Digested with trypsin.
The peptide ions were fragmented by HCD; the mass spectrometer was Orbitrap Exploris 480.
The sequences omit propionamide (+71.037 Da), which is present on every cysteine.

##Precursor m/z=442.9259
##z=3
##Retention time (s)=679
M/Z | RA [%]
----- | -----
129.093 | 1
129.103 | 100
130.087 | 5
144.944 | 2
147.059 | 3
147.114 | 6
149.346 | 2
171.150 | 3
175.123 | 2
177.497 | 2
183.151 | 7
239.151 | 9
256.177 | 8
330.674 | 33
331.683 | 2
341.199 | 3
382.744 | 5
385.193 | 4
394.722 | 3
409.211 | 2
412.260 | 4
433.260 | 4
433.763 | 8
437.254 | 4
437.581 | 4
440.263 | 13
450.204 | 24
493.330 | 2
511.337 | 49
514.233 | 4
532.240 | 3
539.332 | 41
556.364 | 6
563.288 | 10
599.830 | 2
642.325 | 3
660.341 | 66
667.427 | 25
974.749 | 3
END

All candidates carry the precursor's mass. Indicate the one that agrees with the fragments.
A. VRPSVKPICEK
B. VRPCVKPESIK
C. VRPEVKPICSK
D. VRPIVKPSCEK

Answer: A
Matches among the b and y ions: 11 for A, 2 for B, 2 for C and 3 for D.

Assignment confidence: 0.99
Annotated peaks:
- 129.103: y1-H2O
- 660.341: y5
- 511.337: a5
- 539.332: b5
- 330.674: y5++
- 667.427: b6
- 450.204: y3
- 440.263: b4
- 563.288: y4
- 239.151: b2-NH3
- 256.177: b2
- 147.114: y1
- 130.087: y1-NH3
- 382.744: b7++
- 514.233: int PICE
- 412.260: int PSVK
- 437.254: p-NH3+++
- 385.193: int PIC
- 642.325: y5-H2O
- 394.722: y6++